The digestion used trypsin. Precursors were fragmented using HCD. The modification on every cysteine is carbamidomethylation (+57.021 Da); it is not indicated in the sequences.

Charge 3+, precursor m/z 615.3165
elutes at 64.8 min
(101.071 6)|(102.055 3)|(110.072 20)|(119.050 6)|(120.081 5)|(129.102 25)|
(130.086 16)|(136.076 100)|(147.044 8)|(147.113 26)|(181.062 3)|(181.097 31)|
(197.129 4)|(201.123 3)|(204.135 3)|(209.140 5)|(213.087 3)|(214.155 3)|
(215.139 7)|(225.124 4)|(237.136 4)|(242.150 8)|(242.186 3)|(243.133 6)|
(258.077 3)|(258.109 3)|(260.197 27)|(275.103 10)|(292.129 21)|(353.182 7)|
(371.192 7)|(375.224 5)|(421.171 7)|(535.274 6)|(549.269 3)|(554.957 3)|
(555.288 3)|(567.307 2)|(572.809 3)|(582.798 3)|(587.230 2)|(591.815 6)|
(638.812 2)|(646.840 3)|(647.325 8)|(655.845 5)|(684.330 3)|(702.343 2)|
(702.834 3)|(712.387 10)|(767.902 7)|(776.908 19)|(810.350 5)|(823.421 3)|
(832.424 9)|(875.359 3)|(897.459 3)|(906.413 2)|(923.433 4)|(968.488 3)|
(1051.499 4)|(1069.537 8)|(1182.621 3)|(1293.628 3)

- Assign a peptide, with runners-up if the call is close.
  YQELQITAGRHGDDLK (very strong, 99%)

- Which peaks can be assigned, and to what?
  147.113  y1
260.197  y2
375.224  y3
684.330  y6
897.459  y8
968.488  y9
1069.537  y10
535.274  y10^2
1182.621  y11
591.815  y11^2
655.845  y12^2
712.387  y13^2
776.908  y14^2
292.129  b2
421.171  b3
129.102  y1-H2O
130.086  y1-NH3
242.186  y2-H2O
646.840  y12-H2O^2
647.325  y12-NH3^2
767.902  y14-H2O^2
832.424  y15-NH3^2
275.103  b2-NH3
197.129  IT-H2O internal
214.155  LQ-CO internal
215.139  IT internal
225.124  EL-H2O internal
242.150  LQ internal
243.133  EL internal
258.109  QE internal
353.182  QEL-H2O internal
371.192  QEL internal
101.071  immonium Q
102.055  immonium E
110.072  immonium H
136.076  immonium Y

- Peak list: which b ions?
  b2 and b3.

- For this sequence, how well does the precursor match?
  +2.8 ppm, based on a calculated m/z of 615.3148.

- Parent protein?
  Keratin, type II cytoskeletal 1b (KRT77, Q7Z794), residues 361 to 376.